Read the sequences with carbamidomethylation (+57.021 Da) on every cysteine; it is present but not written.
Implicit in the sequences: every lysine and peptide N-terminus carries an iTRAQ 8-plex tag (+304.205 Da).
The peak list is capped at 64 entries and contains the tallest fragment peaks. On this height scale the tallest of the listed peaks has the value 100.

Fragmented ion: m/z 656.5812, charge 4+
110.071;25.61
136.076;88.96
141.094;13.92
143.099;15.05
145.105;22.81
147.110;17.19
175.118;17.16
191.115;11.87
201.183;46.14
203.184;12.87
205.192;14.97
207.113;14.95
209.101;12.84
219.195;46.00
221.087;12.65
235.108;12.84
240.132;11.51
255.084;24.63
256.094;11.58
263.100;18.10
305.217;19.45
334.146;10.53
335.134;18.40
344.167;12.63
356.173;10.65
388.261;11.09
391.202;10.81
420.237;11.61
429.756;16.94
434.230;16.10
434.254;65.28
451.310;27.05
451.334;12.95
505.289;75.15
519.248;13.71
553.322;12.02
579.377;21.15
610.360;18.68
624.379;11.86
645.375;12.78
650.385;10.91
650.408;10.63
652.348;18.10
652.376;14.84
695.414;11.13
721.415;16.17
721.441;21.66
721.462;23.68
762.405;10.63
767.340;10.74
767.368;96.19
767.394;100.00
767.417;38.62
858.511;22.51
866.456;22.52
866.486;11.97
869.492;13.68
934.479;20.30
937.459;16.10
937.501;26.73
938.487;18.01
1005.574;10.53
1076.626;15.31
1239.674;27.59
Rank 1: EAFDVAYGNIYAFHAAQK - secure, 99%
Formula: C108[13C]14H179N29[15N]2O33
Theoretical neutral mass: 2622.3692 Da
Error: -28.0 ppm
Intensity explained: 47%
Bond coverage: 15 of 17
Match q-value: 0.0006
Measured neutral mass: 2622.296 Da
Order not fixed by the main ion series: G8-I10
Marked peaks: 110.071 is imm(H), 136.076 is imm(Y), 207.113 is internal AY-CO, 209.101 is internal HA, 235.108 is internal AY, 263.100 is internal FD, 335.134 is internal YGN, 429.756 is y5^2+, 434.254 is b1, 451.310 is y1, 505.289 is b2, 579.377 is y2, 650.408 is y3, 652.348 is b3, 721.441 is y4, 762.405 is y11^2+, 767.394 is b4, 858.511 is y5, 866.456 is b5, 937.501 is b6, 1005.574 is y6, 1076.626 is y7, 1239.674 is y8

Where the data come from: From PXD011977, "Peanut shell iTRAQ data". Sample source (organism): Arachis hypogaea. Recorded for this sample: run type: fraction series; material: shell; extract: high-pH reversed-phase peptide fraction; itraq channels: mixed treatment conditions. Digest: trypsin. The instrument in this experiment was TripleTOF 5600.